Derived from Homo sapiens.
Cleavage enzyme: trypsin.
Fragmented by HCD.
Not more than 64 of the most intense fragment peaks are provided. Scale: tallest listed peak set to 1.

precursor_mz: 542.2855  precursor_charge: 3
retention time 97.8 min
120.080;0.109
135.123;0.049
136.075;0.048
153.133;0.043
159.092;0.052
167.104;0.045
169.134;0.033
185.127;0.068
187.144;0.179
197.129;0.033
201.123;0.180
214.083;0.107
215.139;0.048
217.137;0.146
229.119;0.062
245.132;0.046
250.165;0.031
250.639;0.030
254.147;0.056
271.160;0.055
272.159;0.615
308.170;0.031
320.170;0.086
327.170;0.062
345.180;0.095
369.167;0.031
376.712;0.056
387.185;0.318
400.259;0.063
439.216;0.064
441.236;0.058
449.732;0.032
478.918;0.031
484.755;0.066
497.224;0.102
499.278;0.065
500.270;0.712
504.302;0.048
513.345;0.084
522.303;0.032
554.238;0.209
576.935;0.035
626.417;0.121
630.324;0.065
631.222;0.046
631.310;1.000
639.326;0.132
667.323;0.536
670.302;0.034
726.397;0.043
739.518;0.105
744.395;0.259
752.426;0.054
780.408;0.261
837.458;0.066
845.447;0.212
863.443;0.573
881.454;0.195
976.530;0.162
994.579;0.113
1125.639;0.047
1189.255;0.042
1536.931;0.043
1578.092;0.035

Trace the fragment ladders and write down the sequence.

Precursor m/z = 542.2855, charge = 3+, neutral mass = 1623.835 Da.

y-ion ladder, read starting at the C-terminus, from H2O plus a proton (19.018):
y1 185.127: +166.109 = R(+10.01)
y2 272.159: +87.032 = S
y3 387.185: +115.026 = D
y4 500.270: +113.085 = L/I
y5 631.310: +131.040 = M
y6 744.395: +113.085 = L/I
y7 845.447: +101.052 = T
Mass difference, last y ion to MH+: 779.39 = a gap of unknown composition

The b series goes from the N-terminus, and its starting value is a proton (1.007):
b2 229.119: +228.112 = a gap, perhaps D + L/I, or E + V, or M + P
b 554.238: +325.119 = a gap of unknown composition
b 667.323: +113.085 = L/I
b 780.408: +113.085 = L/I
b 881.454: +101.046 = T

These steps get as far as <gap 228.112><gap 325.119>LLTLMLDSR[Label:13C(6)15N(4)], leaving the gaps open. Read L as L or I.

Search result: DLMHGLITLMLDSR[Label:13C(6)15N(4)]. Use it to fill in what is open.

DL weighs 228.111, for the gap of 228.112.
MHG weighs 325.121, for the gap of 325.119.
The peptide's calculated mass is 1623.835 Da.

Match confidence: 0.99
Assigned peaks:
y(1): 185.127
y(2): 272.159
y(3): 387.185
y(4): 500.270
y(4)(2+): 250.639
y(5): 631.310
y(6): 744.395
y(7): 845.447
b(2): 229.119
b(5): 554.238
b(6): 667.323
b(7): 780.408
b(8): 881.454
b(8)(2+): 441.236
y(2)-H2O: 254.147
b(8)-H2O: 863.443
b(9)-H2O: 976.530
a(2): 201.123
a(6): 639.326
IT-CO internal: 187.144
IT-H2O internal: 197.129
IT internal: 215.139
LM-CO internal: 217.137
LM internal: 245.132
HGL internal: 308.170
LMHG internal: 439.216